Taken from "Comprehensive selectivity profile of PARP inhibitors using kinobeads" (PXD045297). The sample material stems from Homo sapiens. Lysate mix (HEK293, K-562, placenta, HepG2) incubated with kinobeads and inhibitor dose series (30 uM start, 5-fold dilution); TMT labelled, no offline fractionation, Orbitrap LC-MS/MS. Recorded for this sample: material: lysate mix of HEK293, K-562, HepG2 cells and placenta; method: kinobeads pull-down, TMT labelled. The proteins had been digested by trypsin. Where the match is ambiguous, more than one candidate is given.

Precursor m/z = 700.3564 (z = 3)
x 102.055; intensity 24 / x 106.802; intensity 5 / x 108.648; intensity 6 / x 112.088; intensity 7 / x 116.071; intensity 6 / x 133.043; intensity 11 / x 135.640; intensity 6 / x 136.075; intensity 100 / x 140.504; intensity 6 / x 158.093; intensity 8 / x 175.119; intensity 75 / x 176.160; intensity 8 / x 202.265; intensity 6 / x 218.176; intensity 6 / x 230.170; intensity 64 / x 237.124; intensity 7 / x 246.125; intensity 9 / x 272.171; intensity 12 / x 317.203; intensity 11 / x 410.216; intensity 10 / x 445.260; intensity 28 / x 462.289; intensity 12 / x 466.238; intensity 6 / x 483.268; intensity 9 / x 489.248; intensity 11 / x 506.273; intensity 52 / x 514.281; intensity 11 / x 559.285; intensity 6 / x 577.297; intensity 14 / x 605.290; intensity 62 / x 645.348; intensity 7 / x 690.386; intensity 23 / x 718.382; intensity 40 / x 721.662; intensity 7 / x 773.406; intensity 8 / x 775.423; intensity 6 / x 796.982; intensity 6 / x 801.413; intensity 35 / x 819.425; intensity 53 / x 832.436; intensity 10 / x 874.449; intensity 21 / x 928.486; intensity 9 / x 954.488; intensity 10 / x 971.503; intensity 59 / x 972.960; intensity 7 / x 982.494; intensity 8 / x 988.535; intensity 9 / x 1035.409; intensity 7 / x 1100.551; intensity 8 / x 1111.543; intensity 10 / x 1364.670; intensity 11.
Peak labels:
175.119 y1 +R
506.273 y4 +PSF
988.535 y8
559.285 y9^2+ +E
317.203 b1 +(tmt)-S
445.260 b2 +Q
605.290 b3 +C(cam)
718.382 b4 +L
819.425 b5 +T
982.494 b6 +Y
1111.543 b7 +E
158.093 y1-NH3
489.248 y4-NH3
645.348 y5-NH3
773.406 y6-NH3
874.449 y7-NH3
971.503 y8-NH3
1100.551 y9-NH3
1364.670 y11-NH3
801.413 b5-H2O
577.297 a3
690.386 a4
954.488 a6
483.268 internal PTQR
102.055 immonium E
112.088 immonium R-NH3
133.043 immonium C(cam)
136.075 immonium Y
230.170 whole tag
Sequence: (tmt)-SQC(cam)LTYEPTQRPSFR
How sure: 99%
Molecular formula: C88[13C]4H144N25[15N]O28S
Calculated mass: 2098.0469 Da
Precursor mass error: +0.2 ppm
Share of listed intensity explained: 82%
Bonds covered: 9 of 14
Source protein: Non-receptor tyrosine-protein kinase TYK2 (TYK2, P29597)
Location: 846-860
Observed mass: 2098.047 Da
Specificity: one end was not made by the enzyme